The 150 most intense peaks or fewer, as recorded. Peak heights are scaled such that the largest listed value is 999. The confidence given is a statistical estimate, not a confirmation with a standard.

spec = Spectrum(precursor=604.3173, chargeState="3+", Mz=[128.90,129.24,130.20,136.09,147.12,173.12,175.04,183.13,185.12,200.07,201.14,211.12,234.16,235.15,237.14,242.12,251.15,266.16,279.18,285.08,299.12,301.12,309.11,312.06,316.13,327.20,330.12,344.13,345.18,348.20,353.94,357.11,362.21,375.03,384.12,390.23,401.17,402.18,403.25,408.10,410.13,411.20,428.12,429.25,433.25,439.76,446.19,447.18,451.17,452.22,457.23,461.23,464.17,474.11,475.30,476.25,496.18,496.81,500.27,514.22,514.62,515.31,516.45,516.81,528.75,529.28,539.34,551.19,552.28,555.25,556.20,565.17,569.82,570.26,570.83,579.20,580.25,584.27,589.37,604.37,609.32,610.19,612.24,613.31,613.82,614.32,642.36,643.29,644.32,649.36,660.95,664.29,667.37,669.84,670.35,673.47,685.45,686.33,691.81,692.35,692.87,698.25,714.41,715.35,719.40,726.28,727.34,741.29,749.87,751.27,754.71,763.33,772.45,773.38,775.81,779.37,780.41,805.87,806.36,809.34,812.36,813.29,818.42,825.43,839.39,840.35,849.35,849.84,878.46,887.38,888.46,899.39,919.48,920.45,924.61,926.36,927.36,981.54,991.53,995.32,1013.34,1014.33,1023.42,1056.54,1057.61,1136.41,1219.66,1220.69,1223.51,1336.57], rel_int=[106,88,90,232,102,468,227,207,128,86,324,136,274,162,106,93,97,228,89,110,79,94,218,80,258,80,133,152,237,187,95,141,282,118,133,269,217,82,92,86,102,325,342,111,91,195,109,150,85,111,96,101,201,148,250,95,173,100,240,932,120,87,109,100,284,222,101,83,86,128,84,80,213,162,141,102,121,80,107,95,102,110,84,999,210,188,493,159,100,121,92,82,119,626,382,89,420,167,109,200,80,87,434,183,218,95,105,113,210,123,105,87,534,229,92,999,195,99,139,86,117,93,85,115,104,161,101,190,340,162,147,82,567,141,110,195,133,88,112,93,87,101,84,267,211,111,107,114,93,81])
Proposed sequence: LSLDYYHFSPILQSK, probability 99%
Error: -0.0 ppm; Bond coverage: 11 of 14; Protein: FAD linked oxidase-like (Tery_3682, Q10YD1)
Peak identities:
- y1, 147.12
- y2, 234.16
- y3, 362.21
- y4, 475.30
- y6, 685.45
- y7, 772.45
- y8, 919.48
- y9, 1056.54
- y10, 1219.66
- b2, 201.14
- b10, 1223.51
- b11, 1336.57
- y3-NH3, 345.18
- b2-H2O, 183.13
- b4-H2O, 411.20
- a2, 173.12
- immonium Y, 136.09
- y4 M+1, 476.25
- y6 M+1, 686.33
- y7 M+1, 773.38
- y8 M+1, 920.45
- y9 M+1, 1057.61

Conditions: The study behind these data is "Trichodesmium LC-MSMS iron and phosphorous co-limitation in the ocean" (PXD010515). Species: Trichodesmium erythraeum IMS101. The peptides result from digestion with trypsin. Spectrometer: Orbitrap Fusion. Low-resolution MS/MS; allow 0.5 m/z on fragment masses.